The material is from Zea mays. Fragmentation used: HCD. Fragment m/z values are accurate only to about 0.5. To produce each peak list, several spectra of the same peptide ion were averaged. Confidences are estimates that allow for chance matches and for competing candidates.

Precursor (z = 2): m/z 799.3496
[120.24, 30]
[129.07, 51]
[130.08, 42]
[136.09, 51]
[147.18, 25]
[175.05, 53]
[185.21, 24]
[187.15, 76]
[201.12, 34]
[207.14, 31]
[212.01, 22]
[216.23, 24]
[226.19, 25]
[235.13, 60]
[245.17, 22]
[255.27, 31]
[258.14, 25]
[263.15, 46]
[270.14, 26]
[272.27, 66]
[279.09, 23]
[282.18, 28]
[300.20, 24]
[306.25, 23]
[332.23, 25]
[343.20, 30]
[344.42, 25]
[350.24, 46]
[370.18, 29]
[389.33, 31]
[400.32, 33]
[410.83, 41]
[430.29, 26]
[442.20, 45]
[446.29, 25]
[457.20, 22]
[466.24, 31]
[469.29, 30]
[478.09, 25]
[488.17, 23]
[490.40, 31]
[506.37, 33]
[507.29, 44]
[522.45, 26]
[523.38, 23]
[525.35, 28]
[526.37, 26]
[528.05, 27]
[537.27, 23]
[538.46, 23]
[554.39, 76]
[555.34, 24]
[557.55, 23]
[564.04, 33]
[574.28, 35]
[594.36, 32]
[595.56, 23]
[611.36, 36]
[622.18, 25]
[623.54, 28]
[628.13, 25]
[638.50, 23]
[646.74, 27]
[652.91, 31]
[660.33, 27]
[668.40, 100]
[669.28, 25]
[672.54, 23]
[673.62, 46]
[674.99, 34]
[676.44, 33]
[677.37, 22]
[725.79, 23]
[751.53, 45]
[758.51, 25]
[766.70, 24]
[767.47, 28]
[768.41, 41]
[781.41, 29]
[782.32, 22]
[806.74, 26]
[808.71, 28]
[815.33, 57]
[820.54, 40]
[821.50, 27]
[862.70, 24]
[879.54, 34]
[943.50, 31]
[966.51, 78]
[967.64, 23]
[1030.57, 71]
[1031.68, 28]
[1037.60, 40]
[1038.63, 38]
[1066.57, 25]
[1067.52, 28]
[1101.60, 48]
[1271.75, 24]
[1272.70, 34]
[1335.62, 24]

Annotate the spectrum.
120.24 Imm-F; 175.05 y1; 235.13 a2; 245.17 b2-H2O; 263.15 b2; 272.27 y2; 332.23 b3-H2O; 343.20 y3; 350.24 b3; 400.32 y4; 457.20 y5; 469.29 a4; 554.39 y6; 555.34 y6 isotope; 611.36 y7; 668.40 y8; 669.28 y8 isotope; 815.33 y9; 943.50 y10; 1030.57 y11; 1031.68 y11 isotope; 1101.60 y12; 1335.62 y14

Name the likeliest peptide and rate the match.
MMSFASQM[+15.9949]GGPGGAPR
How sure: almost certain, 99%
Next best: n/a

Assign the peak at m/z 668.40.
At m/z 668.40 the ion is y8, which denotes the last 8 residues (GGPGGAPR), charge 1+.

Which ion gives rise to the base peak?
m/z 668.40: y8, the last 8 residues (GGPGGAPR), charge 1+.

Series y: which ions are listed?
y1, y2, y3, y4, y5, y6, y7, y8, y9, y10, y11, y12 and y14.

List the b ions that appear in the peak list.
b2 and b3.